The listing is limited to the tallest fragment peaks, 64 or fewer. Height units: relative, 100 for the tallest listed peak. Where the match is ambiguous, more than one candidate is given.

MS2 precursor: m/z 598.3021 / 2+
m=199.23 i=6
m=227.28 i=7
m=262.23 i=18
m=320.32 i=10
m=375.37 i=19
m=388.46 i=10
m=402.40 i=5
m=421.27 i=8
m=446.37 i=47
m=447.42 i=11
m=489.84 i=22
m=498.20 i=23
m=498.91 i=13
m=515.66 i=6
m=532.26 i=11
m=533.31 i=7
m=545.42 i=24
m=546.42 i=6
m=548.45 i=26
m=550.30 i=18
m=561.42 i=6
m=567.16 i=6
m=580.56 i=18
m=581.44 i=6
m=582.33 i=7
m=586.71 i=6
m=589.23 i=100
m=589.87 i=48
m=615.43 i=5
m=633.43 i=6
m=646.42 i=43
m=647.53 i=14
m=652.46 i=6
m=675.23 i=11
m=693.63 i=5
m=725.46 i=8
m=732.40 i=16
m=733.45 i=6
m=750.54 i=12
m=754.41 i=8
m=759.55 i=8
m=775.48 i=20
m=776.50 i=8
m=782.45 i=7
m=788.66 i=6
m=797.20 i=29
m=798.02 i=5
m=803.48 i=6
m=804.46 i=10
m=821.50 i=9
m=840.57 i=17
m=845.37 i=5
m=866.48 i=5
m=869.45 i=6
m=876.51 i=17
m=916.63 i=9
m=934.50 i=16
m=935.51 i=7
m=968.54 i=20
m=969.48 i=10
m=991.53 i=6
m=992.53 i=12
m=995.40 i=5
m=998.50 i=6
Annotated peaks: y2 +SR = 262.23; y3 +L = 375.37; y4 +A = 446.37; y5 +V = 545.42; y6 +T = 646.42; y7 +E = 775.48; y7(2+) = 388.46; y8 +T = 876.51; y9 +D = 991.53; b3 +FGD = 320.32; b4 +T = 421.27; b5 +E = 550.30; b7 +TV = 750.54; b8 +A = 821.50; b9 +L = 934.50; b5-H2O = 532.26; b6-H2O = 633.43; b7-H2O = 732.40; b8-H2O = 803.48; parent-H2O(2+) = 589.23; y4 M+1 = 447.42; y5 M+1 = 546.42; y6 M+1 = 647.53; b7-H2O M+1 = 733.45; y7 M+1 = 776.50; b9 M+1 = 935.51
ID: FGDTETVALSR [99%]
Molecular formula: C51H82N14O19
Precursor mass error: +1.3 ppm
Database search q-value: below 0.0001
Residues the ladder does not order: F1-G2, S10-R11

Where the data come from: The study's record names Bathymodiolus thermophilus and Bathymodiolus azoricus. The sample: material: gill tissue. Peptides were produced with trypsin as the protease. MS2 resolution: low (0.5 m/z tolerance).